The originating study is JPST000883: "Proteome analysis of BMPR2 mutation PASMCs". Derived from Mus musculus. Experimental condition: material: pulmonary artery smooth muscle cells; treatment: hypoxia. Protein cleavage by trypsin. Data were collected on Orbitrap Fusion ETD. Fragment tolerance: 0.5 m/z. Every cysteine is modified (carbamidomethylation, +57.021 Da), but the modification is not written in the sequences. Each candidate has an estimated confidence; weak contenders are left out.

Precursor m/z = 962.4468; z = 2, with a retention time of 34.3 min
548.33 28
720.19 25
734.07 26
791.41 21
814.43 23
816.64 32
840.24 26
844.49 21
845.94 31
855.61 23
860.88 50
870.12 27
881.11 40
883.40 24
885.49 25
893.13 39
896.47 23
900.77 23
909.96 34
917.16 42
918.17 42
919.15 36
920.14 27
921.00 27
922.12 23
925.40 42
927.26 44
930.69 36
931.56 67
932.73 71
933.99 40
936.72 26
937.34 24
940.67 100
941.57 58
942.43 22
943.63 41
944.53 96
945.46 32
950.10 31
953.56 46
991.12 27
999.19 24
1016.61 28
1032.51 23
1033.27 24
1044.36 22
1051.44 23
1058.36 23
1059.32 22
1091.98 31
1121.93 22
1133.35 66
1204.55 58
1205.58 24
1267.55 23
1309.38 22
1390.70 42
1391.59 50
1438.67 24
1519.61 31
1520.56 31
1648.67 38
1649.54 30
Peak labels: y5+ = 720.19 | y6+ = 791.41 | y15++ = 855.61 | precursor-H2O++ = 953.56 | b10+ = 1032.51 | b11+ = 1133.35 | b12+ = 1204.55 | b12+ M+1 = 1205.58 | b13+ = 1390.70 | y13+ = 1438.67 | b14+ = 1519.61 | b14+ M+1 = 1520.56 | b15+ = 1648.67 | b15+ M+1 = 1649.54
Assignment: TIRDNFGGGNTAWEEEK, probability 99%
Calculated mass: 1922.8759 Da
Bond coverage: 8 of 16
Protein match: Protein disulfide isomerase Creld1 (Creld1, Q91XD7)
Location: 63-79
Observed mass: 1922.879 Da
Order taken from the database: T1-I2, R3-D4, N5-N10, E16-K17